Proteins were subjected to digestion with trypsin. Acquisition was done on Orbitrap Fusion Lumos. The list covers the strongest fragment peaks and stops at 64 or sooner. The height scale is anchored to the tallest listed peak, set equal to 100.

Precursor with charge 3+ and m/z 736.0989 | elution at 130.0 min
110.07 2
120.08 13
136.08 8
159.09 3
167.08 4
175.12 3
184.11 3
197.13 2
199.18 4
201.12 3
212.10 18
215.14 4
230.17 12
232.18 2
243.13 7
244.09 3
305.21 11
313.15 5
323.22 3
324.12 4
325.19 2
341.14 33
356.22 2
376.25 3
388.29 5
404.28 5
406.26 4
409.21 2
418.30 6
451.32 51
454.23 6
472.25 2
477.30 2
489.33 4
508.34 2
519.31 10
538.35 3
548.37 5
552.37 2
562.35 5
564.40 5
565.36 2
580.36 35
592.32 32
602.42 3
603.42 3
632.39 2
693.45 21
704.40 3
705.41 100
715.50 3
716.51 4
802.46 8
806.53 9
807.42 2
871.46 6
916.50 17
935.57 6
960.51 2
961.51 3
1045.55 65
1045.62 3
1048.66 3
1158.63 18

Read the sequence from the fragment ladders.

For precursor m/z 736.0989 and charge 3+: neutral mass 2205.275 Da.

y series, C-terminal residue first, counted from water plus a proton (19.018):
y1 451.32: +432.30 = K(+304.21)
y2 580.36: +129.04 = E
y3 693.45: +113.09 = L/I
y4 806.53: +113.08 = L/I
y5 935.57: +129.04 = E
y6 1048.66: +113.09 = L/I
MH+ minus the last y ion: 1157.62 = an unresolved gap

The b series is read from the N-terminus and starts from a proton (1.007):
b1 406.26: +405.25 = T with the terminal +304.21
b2 477.30: +71.04 = A
b3 592.32: +115.02 = D
b4 705.41: +113.09 = L/I
b5 802.46: +97.05 = P
b6 916.50: +114.04 = N
b7 1045.55: +129.05 = E
b8 1158.63: +113.08 = L/I

Record: peptide (tmtpro)-TADLPNELIELLEK(tmtpro), matched; mass 2205.275 Da, calculated. The steps do not tell L from I, so the letters chosen there are not shown by the ladders.

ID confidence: near certain, 99%
Fragment assignments: 451.32 (y1) | 580.36 (y2) | 693.45 (y3) | 806.53 (y4) | 935.57 (y5) | 1048.66 (y6) | 406.26 (b1) | 477.30 (b2) | 592.32 (b3) | 705.41 (b4) | 802.46 (b5) | 916.50 (b6) | 1045.55 (b7) | 1158.63 (b8) | 562.35 (y2-H2O) | 184.11 (internal PN-CO) | 212.10 (internal PN) | 215.14 (internal EL-CO) | 243.13 (internal EL) | 244.09 (internal NE) | 325.19 (internal LPN) | 341.14 (internal PNE) | 356.22 (internal ELI) | 454.23 (internal LPNE) | 305.21 (tag ion)